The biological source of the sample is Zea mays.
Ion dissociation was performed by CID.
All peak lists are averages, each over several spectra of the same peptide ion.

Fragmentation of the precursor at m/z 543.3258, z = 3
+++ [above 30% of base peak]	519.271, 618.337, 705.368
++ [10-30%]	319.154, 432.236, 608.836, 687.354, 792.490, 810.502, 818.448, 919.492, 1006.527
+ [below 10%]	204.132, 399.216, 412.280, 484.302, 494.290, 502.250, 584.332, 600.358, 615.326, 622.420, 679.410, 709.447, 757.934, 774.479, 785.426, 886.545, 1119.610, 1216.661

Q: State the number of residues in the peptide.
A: A total of 16 residues.

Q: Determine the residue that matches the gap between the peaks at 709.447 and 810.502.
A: The step is 101.055; threonine (T) has residue mass 101.048 and matches it.

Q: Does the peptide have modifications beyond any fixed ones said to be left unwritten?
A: The answer is no.

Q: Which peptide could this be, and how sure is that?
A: LLGKPISTLSVSLDGK
Certainty: very strong

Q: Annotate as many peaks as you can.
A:
mz,ion
204.132,y2
319.154,y3
432.236,y4
519.271,y5
618.337,y6
705.368,y7
818.448,y8
919.492,y9
1006.527,y10
1119.610,y11
1216.661,y12
608.836,y12++
757.934,y15++
622.420,b6
709.447,b7
810.502,b8
502.250,y5-NH3
687.354,y7-H2O
792.490,b8-H2O
399.216,int. PIST

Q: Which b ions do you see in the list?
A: b6, b7 and b8.